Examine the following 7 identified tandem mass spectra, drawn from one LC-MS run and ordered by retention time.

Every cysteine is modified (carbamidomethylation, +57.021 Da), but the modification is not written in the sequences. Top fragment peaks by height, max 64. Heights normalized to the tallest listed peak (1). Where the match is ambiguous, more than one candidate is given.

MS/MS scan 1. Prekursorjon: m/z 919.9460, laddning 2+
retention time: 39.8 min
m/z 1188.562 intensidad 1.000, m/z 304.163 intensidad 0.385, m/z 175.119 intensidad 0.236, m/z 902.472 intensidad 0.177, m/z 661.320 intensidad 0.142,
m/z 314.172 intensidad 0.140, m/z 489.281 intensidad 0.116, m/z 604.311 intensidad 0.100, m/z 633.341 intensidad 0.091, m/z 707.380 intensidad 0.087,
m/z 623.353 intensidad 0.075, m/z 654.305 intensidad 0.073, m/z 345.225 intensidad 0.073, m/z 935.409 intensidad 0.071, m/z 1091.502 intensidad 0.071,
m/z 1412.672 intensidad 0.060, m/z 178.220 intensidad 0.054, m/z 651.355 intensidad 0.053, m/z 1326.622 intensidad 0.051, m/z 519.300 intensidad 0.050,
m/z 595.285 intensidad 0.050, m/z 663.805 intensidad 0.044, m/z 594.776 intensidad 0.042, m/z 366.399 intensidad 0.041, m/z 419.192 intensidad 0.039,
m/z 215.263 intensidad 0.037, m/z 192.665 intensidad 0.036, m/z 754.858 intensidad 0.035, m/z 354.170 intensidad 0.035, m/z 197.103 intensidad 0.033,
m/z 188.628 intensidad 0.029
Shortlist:
- VVDLSHPGVSEDDQVSR, probability 90%
Chemical formula: C76H123N23O30
Theoretical neutral mass: 1837.8806 Da
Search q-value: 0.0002
From protein: UDP-glucose 6-dehydrogenase (UGDH, O60701)
Location: 377-393
Annotated peaks:
m/z 1188.562 intensidad 1.000 y11, m/z 304.163 intensidad 0.385 unassigned, m/z 175.119 intensidad 0.236 y1, m/z 902.472 intensidad 0.177 unassigned, m/z 661.320 intensidad 0.142 unassigned,
m/z 314.172 intensidad 0.140 b3, m/z 489.281 intensidad 0.116 y4, m/z 604.311 intensidad 0.100 y5, m/z 633.341 intensidad 0.091 b6-H2O, m/z 707.380 intensidad 0.087 unassigned,
m/z 623.353 intensidad 0.075 a6, m/z 654.305 intensidad 0.073 y12-H2O++, m/z 345.225 intensidad 0.073 unassigned, m/z 935.409 intensidad 0.071 y8, m/z 1091.502 intensidad 0.071 y10,
m/z 1412.672 intensidad 0.060 y13, m/z 178.220 intensidad 0.054 unassigned, m/z 651.355 intensidad 0.053 b6, m/z 1326.622 intensidad 0.051 unassigned, m/z 519.300 intensidad 0.050 unassigned,
m/z 595.285 intensidad 0.050 unassigned, m/z 663.805 intensidad 0.044 unassigned, m/z 594.776 intensidad 0.042 y11++, m/z 366.399 intensidad 0.041 unassigned, m/z 419.192 intensidad 0.039 unassigned,
m/z 215.263 intensidad 0.037 unassigned, m/z 192.665 intensidad 0.036 unassigned, m/z 754.858 intensidad 0.035 y14-NH3++, m/z 354.170 intensidad 0.035 unassigned, m/z 197.103 intensidad 0.033 unassigned,
m/z 188.628 intensidad 0.029 unassigned

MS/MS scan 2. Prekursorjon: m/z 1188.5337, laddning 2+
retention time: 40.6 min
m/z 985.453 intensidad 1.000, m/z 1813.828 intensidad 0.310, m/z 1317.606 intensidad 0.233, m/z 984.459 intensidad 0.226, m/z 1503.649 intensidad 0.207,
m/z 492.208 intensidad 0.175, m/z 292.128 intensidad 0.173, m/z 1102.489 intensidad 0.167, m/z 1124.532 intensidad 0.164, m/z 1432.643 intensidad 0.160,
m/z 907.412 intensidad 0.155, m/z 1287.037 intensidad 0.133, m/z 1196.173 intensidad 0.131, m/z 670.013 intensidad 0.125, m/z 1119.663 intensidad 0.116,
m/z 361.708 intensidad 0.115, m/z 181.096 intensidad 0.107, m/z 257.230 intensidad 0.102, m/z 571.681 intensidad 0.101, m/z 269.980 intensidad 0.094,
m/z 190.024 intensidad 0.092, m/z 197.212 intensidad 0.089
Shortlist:
- YQEAAPNVAN(+0.98)NTGPHAASCFGAK, probability 85%
Chemical formula: C101H150N30O35S
Theoretical neutral mass: 2375.0601 Da
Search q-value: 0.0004
From protein: Catenin delta-1 (CTNND1, O60716)
Location: 600-622
Annotated peaks:
m/z 985.453 intensidad 1.000 unassigned, m/z 1813.828 intensidad 0.310 y18, m/z 1317.606 intensidad 0.233 y13, m/z 984.459 intensidad 0.226 unassigned, m/z 1503.649 intensidad 0.207 y15,
m/z 492.208 intensidad 0.175 b4, m/z 292.128 intensidad 0.173 b2, m/z 1102.489 intensidad 0.167 y11, m/z 1124.532 intensidad 0.164 unassigned, m/z 1432.643 intensidad 0.160 y14,
m/z 907.412 intensidad 0.155 y18++, m/z 1287.037 intensidad 0.133 unassigned, m/z 1196.173 intensidad 0.131 unassigned, m/z 670.013 intensidad 0.125 unassigned, m/z 1119.663 intensidad 0.116 unassigned,
m/z 361.708 intensidad 0.115 unassigned, m/z 181.096 intensidad 0.107 unassigned, m/z 257.230 intensidad 0.102 unassigned, m/z 571.681 intensidad 0.101 unassigned, m/z 269.980 intensidad 0.094 unassigned,
m/z 190.024 intensidad 0.092 unassigned, m/z 197.212 intensidad 0.089 unassigned

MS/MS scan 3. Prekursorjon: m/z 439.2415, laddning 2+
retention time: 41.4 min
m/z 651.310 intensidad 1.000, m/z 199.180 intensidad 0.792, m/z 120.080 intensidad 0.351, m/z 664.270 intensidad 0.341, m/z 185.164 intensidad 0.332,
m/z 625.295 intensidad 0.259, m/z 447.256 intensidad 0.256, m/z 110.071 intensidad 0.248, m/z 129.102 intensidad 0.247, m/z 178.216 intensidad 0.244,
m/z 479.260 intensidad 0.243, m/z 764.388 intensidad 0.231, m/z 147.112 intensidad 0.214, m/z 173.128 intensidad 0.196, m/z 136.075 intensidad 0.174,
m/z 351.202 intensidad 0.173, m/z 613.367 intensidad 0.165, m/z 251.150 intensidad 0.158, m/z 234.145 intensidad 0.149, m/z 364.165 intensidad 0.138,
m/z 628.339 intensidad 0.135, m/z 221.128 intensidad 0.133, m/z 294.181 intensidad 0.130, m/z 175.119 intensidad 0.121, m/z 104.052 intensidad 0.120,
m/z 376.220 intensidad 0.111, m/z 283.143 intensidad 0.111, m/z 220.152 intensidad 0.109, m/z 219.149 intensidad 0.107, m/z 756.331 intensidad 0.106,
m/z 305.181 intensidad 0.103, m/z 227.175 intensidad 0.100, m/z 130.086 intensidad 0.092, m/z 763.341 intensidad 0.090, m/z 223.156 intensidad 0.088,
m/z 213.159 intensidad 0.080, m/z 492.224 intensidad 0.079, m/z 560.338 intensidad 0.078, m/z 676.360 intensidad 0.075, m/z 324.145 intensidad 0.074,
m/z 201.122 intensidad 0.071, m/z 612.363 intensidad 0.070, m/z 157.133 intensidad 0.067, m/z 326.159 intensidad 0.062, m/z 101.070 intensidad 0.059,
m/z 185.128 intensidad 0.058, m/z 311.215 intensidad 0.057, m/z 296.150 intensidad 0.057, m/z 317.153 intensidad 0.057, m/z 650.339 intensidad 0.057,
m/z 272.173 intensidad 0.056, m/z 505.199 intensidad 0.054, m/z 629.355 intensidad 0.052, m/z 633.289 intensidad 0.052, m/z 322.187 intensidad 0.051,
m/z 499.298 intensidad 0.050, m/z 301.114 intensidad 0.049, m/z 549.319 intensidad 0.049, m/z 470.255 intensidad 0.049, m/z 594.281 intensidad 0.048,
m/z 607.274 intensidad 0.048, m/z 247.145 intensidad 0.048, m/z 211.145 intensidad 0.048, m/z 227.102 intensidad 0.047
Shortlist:
- LIGDGAGFK, probability 99%
Chemical formula: C40H64N10O12
Theoretical neutral mass: 876.4705 Da
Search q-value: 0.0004
From protein: Medium-chain specific acyl-CoA dehydrogenase, mitochondrial (ACADM, P11310)
Location: 263-271
Annotated peaks:
m/z 651.310 intensidad 1.000 y7, m/z 199.180 intensidad 0.792 a2, m/z 120.080 intensidad 0.351 immonium F, m/z 664.270 intensidad 0.341 unassigned, m/z 185.164 intensidad 0.332 unassigned,
m/z 625.295 intensidad 0.259 unassigned, m/z 447.256 intensidad 0.256 unassigned, m/z 110.071 intensidad 0.248 unassigned, m/z 129.102 intensidad 0.247 y1-H2O, m/z 178.216 intensidad 0.244 unassigned,
m/z 479.260 intensidad 0.243 y5, m/z 764.388 intensidad 0.231 y8, m/z 147.112 intensidad 0.214 y1, m/z 173.128 intensidad 0.196 unassigned, m/z 136.075 intensidad 0.174 unassigned,
m/z 351.202 intensidad 0.173 y3, m/z 613.367 intensidad 0.165 unassigned, m/z 251.150 intensidad 0.158 unassigned, m/z 234.145 intensidad 0.149 unassigned, m/z 364.165 intensidad 0.138 unassigned,
m/z 628.339 intensidad 0.135 unassigned, m/z 221.128 intensidad 0.133 unassigned, m/z 294.181 intensidad 0.130 y2, m/z 175.119 intensidad 0.121 unassigned, m/z 104.052 intensidad 0.120 unassigned,
m/z 376.220 intensidad 0.111 unassigned, m/z 283.143 intensidad 0.111 unassigned, m/z 220.152 intensidad 0.109 unassigned, m/z 219.149 intensidad 0.107 unassigned, m/z 756.331 intensidad 0.106 unassigned,
m/z 305.181 intensidad 0.103 unassigned, m/z 227.175 intensidad 0.100 b2, m/z 130.086 intensidad 0.092 y1-NH3, m/z 763.341 intensidad 0.090 unassigned, m/z 223.156 intensidad 0.088 unassigned,
m/z 213.159 intensidad 0.080 unassigned, m/z 492.224 intensidad 0.079 unassigned, m/z 560.338 intensidad 0.078 unassigned, m/z 676.360 intensidad 0.075 unassigned, m/z 324.145 intensidad 0.074 unassigned,
m/z 201.122 intensidad 0.071 unassigned, m/z 612.363 intensidad 0.070 unassigned, m/z 157.133 intensidad 0.067 unassigned, m/z 326.159 intensidad 0.062 y7++, m/z 101.070 intensidad 0.059 unassigned,
m/z 185.128 intensidad 0.058 unassigned, m/z 311.215 intensidad 0.057 unassigned, m/z 296.150 intensidad 0.057 unassigned, m/z 317.153 intensidad 0.057 y7-H2O++, m/z 650.339 intensidad 0.057 unassigned,
m/z 272.173 intensidad 0.056 unassigned, m/z 505.199 intensidad 0.054 unassigned, m/z 629.355 intensidad 0.052 unassigned, m/z 633.289 intensidad 0.052 y7-H2O, m/z 322.187 intensidad 0.051 unassigned,
m/z 499.298 intensidad 0.050 unassigned, m/z 301.114 intensidad 0.049 internal GDGA, m/z 549.319 intensidad 0.049 unassigned, m/z 470.255 intensidad 0.049 unassigned, m/z 594.281 intensidad 0.048 y6,
m/z 607.274 intensidad 0.048 unassigned, m/z 247.145 intensidad 0.048 unassigned, m/z 211.145 intensidad 0.048 unassigned, m/z 227.102 intensidad 0.047 unassigned

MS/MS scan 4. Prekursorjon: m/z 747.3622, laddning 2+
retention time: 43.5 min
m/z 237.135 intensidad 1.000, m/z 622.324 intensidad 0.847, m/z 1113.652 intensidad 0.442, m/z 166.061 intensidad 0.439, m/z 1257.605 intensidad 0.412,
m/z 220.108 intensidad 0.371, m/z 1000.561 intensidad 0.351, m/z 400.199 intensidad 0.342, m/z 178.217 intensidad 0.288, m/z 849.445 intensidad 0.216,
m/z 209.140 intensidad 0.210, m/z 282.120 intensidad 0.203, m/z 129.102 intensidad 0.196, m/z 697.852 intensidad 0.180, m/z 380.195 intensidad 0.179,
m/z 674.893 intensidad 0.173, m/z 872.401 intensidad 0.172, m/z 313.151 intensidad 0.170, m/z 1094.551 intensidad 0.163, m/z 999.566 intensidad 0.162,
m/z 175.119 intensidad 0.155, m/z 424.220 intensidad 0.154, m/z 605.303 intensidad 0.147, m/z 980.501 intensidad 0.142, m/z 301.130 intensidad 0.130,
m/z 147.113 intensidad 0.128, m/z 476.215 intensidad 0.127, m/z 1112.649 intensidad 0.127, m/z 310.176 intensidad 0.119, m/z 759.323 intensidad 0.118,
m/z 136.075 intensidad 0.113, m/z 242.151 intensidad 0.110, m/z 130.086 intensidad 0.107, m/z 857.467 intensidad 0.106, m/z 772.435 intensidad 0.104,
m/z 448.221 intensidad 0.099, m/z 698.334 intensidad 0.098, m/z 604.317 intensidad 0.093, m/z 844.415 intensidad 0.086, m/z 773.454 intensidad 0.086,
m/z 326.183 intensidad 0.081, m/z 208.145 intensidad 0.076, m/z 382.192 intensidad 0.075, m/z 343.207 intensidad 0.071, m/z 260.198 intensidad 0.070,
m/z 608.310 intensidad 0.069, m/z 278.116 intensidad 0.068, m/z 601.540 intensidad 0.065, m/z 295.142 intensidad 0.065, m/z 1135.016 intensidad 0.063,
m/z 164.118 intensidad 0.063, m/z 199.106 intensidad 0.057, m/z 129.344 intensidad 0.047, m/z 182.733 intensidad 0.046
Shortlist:
- VHYNMGGIPTNYK, probability 99%
Chemical formula: C67H100N18O19S
Theoretical neutral mass: 1492.7133 Da
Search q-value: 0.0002
From protein: Succinate dehydrogenase [ubiquinone] flavoprotein subunit, mitochondrial (SDHA, P31040)
Location: 406-418
Annotated peaks:
m/z 237.135 intensidad 1.000 b2, m/z 622.324 intensidad 0.847 y5, m/z 1113.652 intensidad 0.442 unassigned, m/z 166.061 intensidad 0.439 unassigned, m/z 1257.605 intensidad 0.412 y11,
m/z 220.108 intensidad 0.371 unassigned, m/z 1000.561 intensidad 0.351 unassigned, m/z 400.199 intensidad 0.342 b3, m/z 178.217 intensidad 0.288 unassigned, m/z 849.445 intensidad 0.216 y8,
m/z 209.140 intensidad 0.210 a2, m/z 282.120 intensidad 0.203 unassigned, m/z 129.102 intensidad 0.196 y1-H2O, m/z 697.852 intensidad 0.180 unassigned, m/z 380.195 intensidad 0.179 unassigned,
m/z 674.893 intensidad 0.173 unassigned, m/z 872.401 intensidad 0.172 b8, m/z 313.151 intensidad 0.170 internal PTN, m/z 1094.551 intensidad 0.163 y10, m/z 999.566 intensidad 0.162 unassigned,
m/z 175.119 intensidad 0.155 unassigned, m/z 424.220 intensidad 0.154 y3, m/z 605.303 intensidad 0.147 y5-NH3, m/z 980.501 intensidad 0.142 y9, m/z 301.130 intensidad 0.130 internal HY,
m/z 147.113 intensidad 0.128 y1, m/z 476.215 intensidad 0.127 internal PTNY, m/z 1112.649 intensidad 0.127 unassigned, m/z 310.176 intensidad 0.119 y2, m/z 759.323 intensidad 0.118 b7,
m/z 136.075 intensidad 0.113 immonium Y, m/z 242.151 intensidad 0.110 unassigned, m/z 130.086 intensidad 0.107 y1-NH3, m/z 857.467 intensidad 0.106 unassigned, m/z 772.435 intensidad 0.104 unassigned,
m/z 448.221 intensidad 0.099 unassigned, m/z 698.334 intensidad 0.098 unassigned, m/z 604.317 intensidad 0.093 y5-H2O, m/z 844.415 intensidad 0.086 a8, m/z 773.454 intensidad 0.086 unassigned,
m/z 326.183 intensidad 0.081 unassigned, m/z 208.145 intensidad 0.076 unassigned, m/z 382.192 intensidad 0.075 b3-H2O, m/z 343.207 intensidad 0.071 unassigned, m/z 260.198 intensidad 0.070 unassigned,
m/z 608.310 intensidad 0.069 unassigned, m/z 278.116 intensidad 0.068 internal YN, m/z 601.540 intensidad 0.065 unassigned, m/z 295.142 intensidad 0.065 internal PTN-H2O, m/z 1135.016 intensidad 0.063 unassigned,
m/z 164.118 intensidad 0.063 unassigned, m/z 199.106 intensidad 0.057 unassigned, m/z 129.344 intensidad 0.047 unassigned, m/z 182.733 intensidad 0.046 unassigned

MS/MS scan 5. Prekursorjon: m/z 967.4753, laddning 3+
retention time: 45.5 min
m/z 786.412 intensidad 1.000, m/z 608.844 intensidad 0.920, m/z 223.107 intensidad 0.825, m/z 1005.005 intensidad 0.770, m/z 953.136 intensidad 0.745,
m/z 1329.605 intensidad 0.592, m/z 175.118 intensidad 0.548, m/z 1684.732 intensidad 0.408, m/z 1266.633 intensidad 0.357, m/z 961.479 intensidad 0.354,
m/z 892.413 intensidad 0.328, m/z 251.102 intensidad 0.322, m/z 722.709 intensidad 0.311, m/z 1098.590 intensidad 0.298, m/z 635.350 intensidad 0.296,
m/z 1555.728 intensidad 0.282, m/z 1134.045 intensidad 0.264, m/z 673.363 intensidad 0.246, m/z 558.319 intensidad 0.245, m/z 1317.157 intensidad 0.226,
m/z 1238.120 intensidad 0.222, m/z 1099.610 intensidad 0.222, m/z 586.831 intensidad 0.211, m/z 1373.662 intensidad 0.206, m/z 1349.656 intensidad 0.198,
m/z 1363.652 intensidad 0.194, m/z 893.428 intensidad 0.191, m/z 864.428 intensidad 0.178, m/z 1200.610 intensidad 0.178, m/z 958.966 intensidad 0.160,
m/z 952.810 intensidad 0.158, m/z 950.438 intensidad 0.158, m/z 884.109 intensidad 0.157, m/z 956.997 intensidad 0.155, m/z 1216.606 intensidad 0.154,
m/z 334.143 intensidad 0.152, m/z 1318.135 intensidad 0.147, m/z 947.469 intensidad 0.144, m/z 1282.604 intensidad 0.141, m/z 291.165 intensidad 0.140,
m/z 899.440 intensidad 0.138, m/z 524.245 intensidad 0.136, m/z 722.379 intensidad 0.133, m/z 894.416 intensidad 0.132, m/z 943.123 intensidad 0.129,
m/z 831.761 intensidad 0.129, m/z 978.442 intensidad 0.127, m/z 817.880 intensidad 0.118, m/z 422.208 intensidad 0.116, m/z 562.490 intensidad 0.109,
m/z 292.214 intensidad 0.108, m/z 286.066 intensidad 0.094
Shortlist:
- SYTGPTERPPNEPEETPVQRPSLYR, probability 90%
Chemical formula: C126H194N36O43
Theoretical neutral mass: 2899.4100 Da
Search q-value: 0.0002
From protein: Acylglycerol kinase, mitochondrial (AGK, Q53H12)
Location: 253-277
Annotated peaks:
m/z 786.412 intensidad 1.000 y13++, m/z 608.844 intensidad 0.920 y10++, m/z 223.107 intensidad 0.825 a2, m/z 1005.005 intensidad 0.770 y17++, m/z 953.136 intensidad 0.745 unassigned,
m/z 1329.605 intensidad 0.592 b12, m/z 175.118 intensidad 0.548 y1, m/z 1684.732 intensidad 0.408 b15, m/z 1266.633 intensidad 0.357 y22-NH3++, m/z 961.479 intensidad 0.354 p-H2O+++,
m/z 892.413 intensidad 0.328 b8, m/z 251.102 intensidad 0.322 b2, m/z 722.709 intensidad 0.311 unassigned, m/z 1098.590 intensidad 0.298 unassigned, m/z 635.350 intensidad 0.296 y5,
m/z 1555.728 intensidad 0.282 unassigned, m/z 1134.045 intensidad 0.264 unassigned, m/z 673.363 intensidad 0.246 y11++, m/z 558.319 intensidad 0.245 y9++, m/z 1317.157 intensidad 0.226 y23-NH3++,
m/z 1238.120 intensidad 0.222 y21-NH3++, m/z 1099.610 intensidad 0.222 unassigned, m/z 586.831 intensidad 0.211 unassigned, m/z 1373.662 intensidad 0.206 unassigned, m/z 1349.656 intensidad 0.198 unassigned,
m/z 1363.652 intensidad 0.194 b24++, m/z 893.428 intensidad 0.191 unassigned, m/z 864.428 intensidad 0.178 unassigned, m/z 1200.610 intensidad 0.178 unassigned, m/z 958.966 intensidad 0.160 unassigned,
m/z 952.810 intensidad 0.158 unassigned, m/z 950.438 intensidad 0.158 unassigned, m/z 884.109 intensidad 0.157 y23+++, m/z 956.997 intensidad 0.155 unassigned, m/z 1216.606 intensidad 0.154 unassigned,
m/z 334.143 intensidad 0.152 b3-H2O, m/z 1318.135 intensidad 0.147 unassigned, m/z 947.469 intensidad 0.144 y16-H2O++, m/z 1282.604 intensidad 0.141 unassigned, m/z 291.165 intensidad 0.140 unassigned,
m/z 899.440 intensidad 0.138 y15-NH3++, m/z 524.245 intensidad 0.136 unassigned, m/z 722.379 intensidad 0.133 unassigned, m/z 894.416 intensidad 0.132 unassigned, m/z 943.123 intensidad 0.129 unassigned,
m/z 831.761 intensidad 0.129 unassigned, m/z 978.442 intensidad 0.127 unassigned, m/z 817.880 intensidad 0.118 unassigned, m/z 422.208 intensidad 0.116 unassigned, m/z 562.490 intensidad 0.109 unassigned,
m/z 292.214 intensidad 0.108 unassigned, m/z 286.066 intensidad 0.094 unassigned

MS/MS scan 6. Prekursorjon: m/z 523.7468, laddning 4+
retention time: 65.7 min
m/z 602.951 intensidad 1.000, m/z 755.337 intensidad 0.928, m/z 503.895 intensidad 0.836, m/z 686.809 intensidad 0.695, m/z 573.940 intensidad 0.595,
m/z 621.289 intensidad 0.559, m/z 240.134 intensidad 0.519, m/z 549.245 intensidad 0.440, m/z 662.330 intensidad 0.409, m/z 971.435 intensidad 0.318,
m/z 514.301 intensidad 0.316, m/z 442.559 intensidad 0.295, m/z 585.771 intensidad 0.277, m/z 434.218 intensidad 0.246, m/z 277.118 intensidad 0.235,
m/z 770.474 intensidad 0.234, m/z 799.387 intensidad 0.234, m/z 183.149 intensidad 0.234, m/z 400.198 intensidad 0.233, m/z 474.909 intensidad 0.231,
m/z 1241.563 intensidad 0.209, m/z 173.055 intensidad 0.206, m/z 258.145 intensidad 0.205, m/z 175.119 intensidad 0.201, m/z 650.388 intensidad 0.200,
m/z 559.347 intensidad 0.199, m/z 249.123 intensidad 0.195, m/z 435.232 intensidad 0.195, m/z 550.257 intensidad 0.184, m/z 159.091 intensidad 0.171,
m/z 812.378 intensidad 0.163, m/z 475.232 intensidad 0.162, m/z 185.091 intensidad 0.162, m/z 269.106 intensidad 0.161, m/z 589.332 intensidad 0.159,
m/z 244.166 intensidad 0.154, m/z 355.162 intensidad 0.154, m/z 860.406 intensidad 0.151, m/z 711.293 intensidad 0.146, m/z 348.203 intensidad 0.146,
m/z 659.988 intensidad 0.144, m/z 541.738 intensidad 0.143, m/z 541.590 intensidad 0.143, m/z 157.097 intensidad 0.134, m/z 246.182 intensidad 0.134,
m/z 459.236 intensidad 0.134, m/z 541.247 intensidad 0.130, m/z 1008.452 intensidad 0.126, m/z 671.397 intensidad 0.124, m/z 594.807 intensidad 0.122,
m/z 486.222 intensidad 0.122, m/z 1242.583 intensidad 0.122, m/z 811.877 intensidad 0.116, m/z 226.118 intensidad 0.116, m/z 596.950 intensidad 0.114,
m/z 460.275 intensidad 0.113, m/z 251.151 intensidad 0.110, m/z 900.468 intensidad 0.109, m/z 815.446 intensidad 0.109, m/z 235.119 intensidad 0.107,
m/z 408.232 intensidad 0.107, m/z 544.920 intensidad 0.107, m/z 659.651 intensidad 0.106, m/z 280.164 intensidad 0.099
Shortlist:
- N(+0.98)GLSPIHMAAQGDHLDCVR, probability 95%
Chemical formula: C86H138N28O29S2
Theoretical neutral mass: 2090.9626 Da
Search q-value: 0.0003
From protein: Ankyrin-1 (ANK1, P16157)
Location: 304-322
Annotated peaks:
m/z 602.951 intensidad 1.000 y16+++, m/z 755.337 intensidad 0.928 y13++, m/z 503.895 intensidad 0.836 y13+++, m/z 686.809 intensidad 0.695 y12++, m/z 573.940 intensidad 0.595 y15+++,
m/z 621.289 intensidad 0.559 y11++, m/z 240.134 intensidad 0.519 unassigned, m/z 549.245 intensidad 0.440 y4, m/z 662.330 intensidad 0.409 y5, m/z 971.435 intensidad 0.318 y8,
m/z 514.301 intensidad 0.316 unassigned, m/z 442.559 intensidad 0.295 unassigned, m/z 585.771 intensidad 0.277 y10++, m/z 434.218 intensidad 0.246 y3, m/z 277.118 intensidad 0.235 unassigned,
m/z 770.474 intensidad 0.234 unassigned, m/z 799.387 intensidad 0.234 y6, m/z 183.149 intensidad 0.234 unassigned, m/z 400.198 intensidad 0.233 y6++, m/z 474.909 intensidad 0.231 unassigned,
m/z 1241.563 intensidad 0.209 y11, m/z 173.055 intensidad 0.206 b2, m/z 258.145 intensidad 0.205 a3, m/z 175.119 intensidad 0.201 y1, m/z 650.388 intensidad 0.200 unassigned,
m/z 559.347 intensidad 0.199 unassigned, m/z 249.123 intensidad 0.195 unassigned, m/z 435.232 intensidad 0.195 internal SPIH, m/z 550.257 intensidad 0.184 unassigned, m/z 159.091 intensidad 0.171 unassigned,
m/z 812.378 intensidad 0.163 y14++ isotope, m/z 475.232 intensidad 0.162 unassigned, m/z 185.091 intensidad 0.162 internal SP, m/z 269.106 intensidad 0.161 internal HM, m/z 589.332 intensidad 0.159 unassigned,
m/z 244.166 intensidad 0.154 unassigned, m/z 355.162 intensidad 0.154 b4-H2O, m/z 860.406 intensidad 0.151 y15++, m/z 711.293 intensidad 0.146 unassigned, m/z 348.203 intensidad 0.146 internal PIH,
m/z 659.988 intensidad 0.144 y18+++ isotope, m/z 541.738 intensidad 0.143 y9-NH3++, m/z 541.590 intensidad 0.143 y14+++, m/z 157.097 intensidad 0.134 internal SP-CO, m/z 246.182 intensidad 0.134 unassigned,
m/z 459.236 intensidad 0.134 unassigned, m/z 541.247 intensidad 0.130 y9-H2O++, m/z 1008.452 intensidad 0.126 unassigned, m/z 671.397 intensidad 0.124 unassigned, m/z 594.807 intensidad 0.122 unassigned,
m/z 486.222 intensidad 0.122 y8++, m/z 1242.583 intensidad 0.122 unassigned, m/z 811.877 intensidad 0.116 y14++, m/z 226.118 intensidad 0.116 unassigned, m/z 596.950 intensidad 0.114 unassigned,
m/z 460.275 intensidad 0.113 unassigned, m/z 251.151 intensidad 0.110 internal IH, m/z 900.468 intensidad 0.109 unassigned, m/z 815.446 intensidad 0.109 unassigned, m/z 235.119 intensidad 0.107 unassigned,
m/z 408.232 intensidad 0.107 unassigned, m/z 544.920 intensidad 0.107 unassigned, m/z 659.651 intensidad 0.106 y18+++, m/z 280.164 intensidad 0.099 unassigned

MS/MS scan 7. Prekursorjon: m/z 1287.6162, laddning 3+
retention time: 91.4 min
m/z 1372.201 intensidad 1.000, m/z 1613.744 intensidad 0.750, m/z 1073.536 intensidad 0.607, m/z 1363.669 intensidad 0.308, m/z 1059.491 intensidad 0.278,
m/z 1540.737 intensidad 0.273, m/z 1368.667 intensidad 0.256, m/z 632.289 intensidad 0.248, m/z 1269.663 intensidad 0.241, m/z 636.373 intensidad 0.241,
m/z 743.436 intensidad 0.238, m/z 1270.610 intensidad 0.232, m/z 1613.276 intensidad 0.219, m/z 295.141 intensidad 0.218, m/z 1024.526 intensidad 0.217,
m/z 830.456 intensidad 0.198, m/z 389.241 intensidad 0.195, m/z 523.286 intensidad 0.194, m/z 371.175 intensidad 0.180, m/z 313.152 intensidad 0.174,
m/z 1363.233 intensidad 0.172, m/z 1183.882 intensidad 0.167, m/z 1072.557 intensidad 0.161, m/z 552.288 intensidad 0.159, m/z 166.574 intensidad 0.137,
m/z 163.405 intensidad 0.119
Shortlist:
- PSQPLLPQHSSLETQLFCEQGDGGTEGHSPSGILEK, probability 90%
Chemical formula: C165H258N46O59S
Theoretical neutral mass: 3859.8323 Da
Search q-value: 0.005
From protein: Band 3 anion transport protein (SLC4A1, P02730)
Location: 184-219
Annotated peaks:
m/z 1372.201 intensidad 1.000 unassigned, m/z 1613.744 intensidad 0.750 unassigned, m/z 1073.536 intensidad 0.607 unassigned, m/z 1363.669 intensidad 0.308 unassigned, m/z 1059.491 intensidad 0.278 unassigned,
m/z 1540.737 intensidad 0.273 y16, m/z 1368.667 intensidad 0.256 y14, m/z 632.289 intensidad 0.248 unassigned, m/z 1269.663 intensidad 0.241 unassigned, m/z 636.373 intensidad 0.241 b6,
m/z 743.436 intensidad 0.238 y7, m/z 1270.610 intensidad 0.232 unassigned, m/z 1613.276 intensidad 0.219 unassigned, m/z 295.141 intensidad 0.218 b3-H2O, m/z 1024.526 intensidad 0.217 y10,
m/z 830.456 intensidad 0.198 y8, m/z 389.241 intensidad 0.195 y3, m/z 523.286 intensidad 0.194 b5, m/z 371.175 intensidad 0.180 unassigned, m/z 313.152 intensidad 0.174 b3,
m/z 1363.233 intensidad 0.172 unassigned, m/z 1183.882 intensidad 0.167 unassigned, m/z 1072.557 intensidad 0.161 unassigned, m/z 552.288 intensidad 0.159 unassigned, m/z 166.574 intensidad 0.137 unassigned,
m/z 163.405 intensidad 0.119 unassigned

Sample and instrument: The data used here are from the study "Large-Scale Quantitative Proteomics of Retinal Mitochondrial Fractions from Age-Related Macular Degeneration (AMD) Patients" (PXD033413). Sample source (organism): Homo sapiens. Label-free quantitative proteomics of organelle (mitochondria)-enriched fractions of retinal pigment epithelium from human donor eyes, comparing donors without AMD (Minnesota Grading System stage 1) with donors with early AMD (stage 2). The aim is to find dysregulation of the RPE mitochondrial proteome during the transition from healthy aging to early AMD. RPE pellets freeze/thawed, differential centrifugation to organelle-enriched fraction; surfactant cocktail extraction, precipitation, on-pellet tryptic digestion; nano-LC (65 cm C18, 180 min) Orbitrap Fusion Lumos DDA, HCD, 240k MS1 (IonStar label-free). Experimental condition: material: retinal pigment epithelium, organelle-enriched fraction; clinical group: early AMD (Minnesota Grading System stage 2). Cleaved with trypsin. Acquisition instrument: Orbitrap Fusion Lumos.